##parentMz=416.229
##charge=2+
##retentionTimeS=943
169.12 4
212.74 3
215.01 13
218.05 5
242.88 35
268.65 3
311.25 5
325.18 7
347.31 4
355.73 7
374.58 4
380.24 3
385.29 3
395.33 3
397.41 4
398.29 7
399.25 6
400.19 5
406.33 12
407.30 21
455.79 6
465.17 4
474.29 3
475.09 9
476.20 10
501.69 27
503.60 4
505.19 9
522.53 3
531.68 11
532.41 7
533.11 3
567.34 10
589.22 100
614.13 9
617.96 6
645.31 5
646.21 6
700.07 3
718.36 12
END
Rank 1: IEIEEAK
Confidence: secure, 98%
Mods: none | Chemical formula: C36H62N8O14 | Theoretical neutral mass: 830.4385 Da | Backbone bonds with an ion: 4 of 6 | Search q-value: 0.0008 | Source protein: Large ribosomal subunit assembly factor BipA (bipA, A0A2T5IRC9) | Precursor neutral mass: 830.443 Da
Peak identities:
215.01,a2
218.05,y2
242.88,b2
407.30,precursor-H2O^2
476.20,y4
589.22,y5
614.13,b5
718.36,y6

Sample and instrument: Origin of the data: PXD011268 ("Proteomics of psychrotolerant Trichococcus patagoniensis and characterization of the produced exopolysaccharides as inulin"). Species of origin: Trichococcus patagoniensis. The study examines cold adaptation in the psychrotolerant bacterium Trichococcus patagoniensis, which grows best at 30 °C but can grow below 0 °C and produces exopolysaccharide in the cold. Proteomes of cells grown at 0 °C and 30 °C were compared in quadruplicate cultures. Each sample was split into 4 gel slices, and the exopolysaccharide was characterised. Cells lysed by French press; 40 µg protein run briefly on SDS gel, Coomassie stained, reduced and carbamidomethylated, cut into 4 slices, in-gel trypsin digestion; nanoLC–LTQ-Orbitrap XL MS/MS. The sample: strain: DSM 18806T; material: cells; treatment: growth at 30 °C; extract: French press lysate, in-gel tryptic digest; fraction: gel slice a. Digestion protease: trypsin. Fragmentation technique: CID. Low-resolution MS/MS; allow 0.5 m/z on fragment masses.